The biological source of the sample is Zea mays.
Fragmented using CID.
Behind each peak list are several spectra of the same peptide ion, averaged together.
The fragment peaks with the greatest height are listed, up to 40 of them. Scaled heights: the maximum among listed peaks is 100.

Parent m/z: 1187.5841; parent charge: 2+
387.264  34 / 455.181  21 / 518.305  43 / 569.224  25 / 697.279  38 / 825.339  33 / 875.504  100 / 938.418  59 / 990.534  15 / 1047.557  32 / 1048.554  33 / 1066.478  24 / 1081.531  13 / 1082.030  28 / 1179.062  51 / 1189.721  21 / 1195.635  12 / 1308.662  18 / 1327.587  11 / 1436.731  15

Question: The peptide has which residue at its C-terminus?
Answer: Residue: arginine (R).

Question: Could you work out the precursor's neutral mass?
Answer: It comes to 2373.154 Da, via (m/z − 1.00728) × 2.

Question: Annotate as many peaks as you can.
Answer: y3+ (387.264); b4+ (455.181); y4+ (518.305); b5+ (569.224); b6+ (697.279); b7+ (825.339); y7+ (875.504); b8+ (938.418); y8+ (990.534); y9+ (1047.557); y9+ 13C (1048.554); b9+ (1066.478); y18++ (1081.531); y18++ 13C (1082.030); prec-NH3++ (1179.062); y11+ (1308.662); b11+ (1327.587); y12+ (1436.731)

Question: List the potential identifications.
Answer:
1. DPNQNQQIQNFGDPFLMVIR (99%)

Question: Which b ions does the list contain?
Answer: b4, b5, b6, b7, b8, b9 and b11.

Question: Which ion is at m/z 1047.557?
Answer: What appears at m/z 1047.557 is y9+, namely the last 9 residues (GDPFLMVIR), charge 1+.